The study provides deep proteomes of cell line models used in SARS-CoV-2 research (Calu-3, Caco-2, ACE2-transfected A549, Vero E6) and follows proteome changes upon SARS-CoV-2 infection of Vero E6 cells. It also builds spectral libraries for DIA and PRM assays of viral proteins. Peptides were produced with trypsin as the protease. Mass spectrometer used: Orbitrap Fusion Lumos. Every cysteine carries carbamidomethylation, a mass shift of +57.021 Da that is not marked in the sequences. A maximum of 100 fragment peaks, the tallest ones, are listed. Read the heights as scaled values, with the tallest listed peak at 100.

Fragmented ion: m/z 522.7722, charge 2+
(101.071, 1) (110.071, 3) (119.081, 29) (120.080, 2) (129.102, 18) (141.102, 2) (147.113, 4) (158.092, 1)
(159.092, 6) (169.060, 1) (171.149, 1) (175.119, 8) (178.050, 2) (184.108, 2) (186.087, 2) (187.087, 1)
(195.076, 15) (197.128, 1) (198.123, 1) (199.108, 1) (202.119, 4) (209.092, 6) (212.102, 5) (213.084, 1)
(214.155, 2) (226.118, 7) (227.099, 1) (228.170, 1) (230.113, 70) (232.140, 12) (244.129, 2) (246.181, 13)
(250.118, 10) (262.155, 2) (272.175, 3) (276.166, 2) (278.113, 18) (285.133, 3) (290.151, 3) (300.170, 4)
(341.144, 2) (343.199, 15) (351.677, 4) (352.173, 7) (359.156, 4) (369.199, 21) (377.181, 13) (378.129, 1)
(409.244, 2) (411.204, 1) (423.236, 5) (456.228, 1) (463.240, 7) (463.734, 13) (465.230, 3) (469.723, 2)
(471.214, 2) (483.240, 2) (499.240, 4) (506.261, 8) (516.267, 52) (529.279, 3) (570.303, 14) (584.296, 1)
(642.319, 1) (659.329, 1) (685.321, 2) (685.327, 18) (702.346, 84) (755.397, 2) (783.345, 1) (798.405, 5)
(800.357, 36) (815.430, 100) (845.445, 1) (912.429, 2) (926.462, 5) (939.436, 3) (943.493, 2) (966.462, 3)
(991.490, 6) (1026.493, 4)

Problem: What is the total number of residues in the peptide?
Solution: The peptide is 8 residues long.

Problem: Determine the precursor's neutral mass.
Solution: 1043.530 Da, calculated as (m/z − 1.00728) × 2.

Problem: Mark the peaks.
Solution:
| m/z | ion |
|---|---|
| 175.119 | y1 |
| 232.140 | y2 |
| 369.199 | y3 |
| 516.267 | y4 |
| 702.346 | y5 |
| 351.677 | y5(2+) |
| 815.430 | y6 |
| 943.493 | y7 |
| 230.113 | b2 |
| 343.199 | b3 |
| 529.279 | b4 |
| 158.092 | y1-17 |
| 352.173 | y3-17 |
| 499.240 | y4-17 |
| 685.321 | y5-17 |
| 798.405 | y6-17 |
| 926.462 | y7-17 |
| 463.734 | y7-17(2+) |
| 212.102 | b2-18 |
| 213.084 | b2-17 |
| 202.119 | a2 |
| 272.175 | int. LW-28 |
| 285.133 | int. FH |
| 300.170 | int. LW |
| 471.214 | int. WFH |
| 584.296 | int. LWFH |
| 101.071 | Imm-Q |
| 110.071 | Imm-H |
| 120.080 | Imm-F |
| 159.092 | Imm-W |

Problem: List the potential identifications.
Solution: TQLWFHGR
Match confidence: secure, 99%

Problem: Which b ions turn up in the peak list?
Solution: b2, b3 and b4.

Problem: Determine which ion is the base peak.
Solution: m/z: 815.430 | Ion: y6 | Description: the last 6 residues (LWFHGR), charge 1+

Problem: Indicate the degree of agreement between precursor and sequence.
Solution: The calculated m/z comes out at 522.7723, for an error of -0.2 ppm.

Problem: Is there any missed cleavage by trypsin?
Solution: None.